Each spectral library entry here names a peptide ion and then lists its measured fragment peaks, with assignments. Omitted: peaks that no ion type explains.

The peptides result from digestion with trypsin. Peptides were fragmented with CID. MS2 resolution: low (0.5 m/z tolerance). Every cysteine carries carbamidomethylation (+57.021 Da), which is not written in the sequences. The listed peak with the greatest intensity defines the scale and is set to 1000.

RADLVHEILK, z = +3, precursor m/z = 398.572
(147.09,80) y1
(243.17,22) y2-NH3
(320.41,526) y5++
(411.42,1000) b7++
(426.52,207) y7++
(456.28,399) b4
(457.26,89) b4 iso1
(467.92,920) b8++
(502.29,226) y4
(503.31,75) y4 iso1
(519.32,25) y9++
(524.43,311) b9++
(555.27,559) b5
(556.29,161) b5 iso1
(639.38,299) y5
(640.40,95) y5 iso1
(692.41,26) b6
(693.44,13) b6 iso1
Conf.: 0.99

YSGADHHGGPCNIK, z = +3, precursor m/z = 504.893
(223.09,60) a2
(251.12,47) b2
(421.77,73) y12+++
(510.42,66) y9++
(567.88,53) y10++
(622.91,140) y12-H2O++
(627.34,25) b12++
(631.97,1000) y12++
(666.48,105) y13-H2O++
(675.48,614) y13++
(745.35,59) y7
(746.40,18) y7 iso1
Conf.: 0.99

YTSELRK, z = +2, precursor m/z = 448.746
(237.15,237) a2
(247.13,46) b2-H2O
(265.15,134) b2
(303.28,28) y2
(307.83,108) y5-H2O++
(316.84,151) y5++
(367.29,303) y6++
(545.30,159) y4
(546.29,32) y4 iso1
(614.34,61) y5-H2O
(632.38,1000) y5
(633.35,249) y5 iso1
(715.40,28) y6-H2O
(733.40,170) y6
(734.41,52) y6 iso1
(750.37,60) b6
(751.38,18) b6 iso1
Conf.: 0.95

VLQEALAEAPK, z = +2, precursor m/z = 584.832
(185.21,95) a2
(213.15,147) b2
(226.17,85) y2-H2O
(244.22,334) y2
(315.26,550) y3
(341.25,206) b3
(442.33,79) a4
(444.28,416) y4
(452.19,60) b4-H2O
(515.28,86) y5
(628.40,741) y6
(629.36,69) y6 iso1
(636.44,65) b6-H2O
(654.39,319) b6
(655.50,92) b6 iso1
(699.42,651) y7
(700.43,98) y7 iso1
(810.44,102) y8-H2O
(828.42,1000) y8
(829.49,177) y8 iso1
(854.41,461) b8
(855.38,110) b8 iso1
(925.50,328) b9
(926.52,107) b9 iso1
(939.51,111) y9-NH3
(956.52,852) y9
(957.49,156) y9 iso1
Conf.: 0.99

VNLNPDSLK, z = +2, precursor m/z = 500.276
(197.11,46) b2-NH3
(214.13,263) b2
(309.35,23) b3-H2O
(327.24,119) b3
(347.30,42) y3
(413.21,34) a4
(423.29,33) b4-H2O
(424.33,204) b4-NH3
(425.32,24) b4-NH3 iso1
(559.33,1000) y5
(560.34,171) y5 iso1
(653.30,20) b6
(673.41,596) y6
(674.36,107) y6 iso1
(786.50,667) y7
(787.51,212) y7 iso1
(853.45,21) b8
(900.51,124) y8
(901.52,30) y8 iso1
Conf.: 0.99

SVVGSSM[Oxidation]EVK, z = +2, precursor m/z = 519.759
(159.11,69) a2
(187.11,90) b2
(246.18,18) y2
(286.27,65) b3
(339.75,21) y6-H2O++
(426.85,1000) y8++
(430.38,22) b5
(609.34,64) y5
(696.36,118) y6
(697.36,17) y6 iso1
(735.37,32) y7-H2O
(753.40,451) y7
(754.38,84) y7 iso1
(834.41,32) y8-H2O
(852.48,456) y8
(853.47,88) y8 iso1
(892.41,44) b9
(893.43,24) b9 iso1
Conf.: 0.99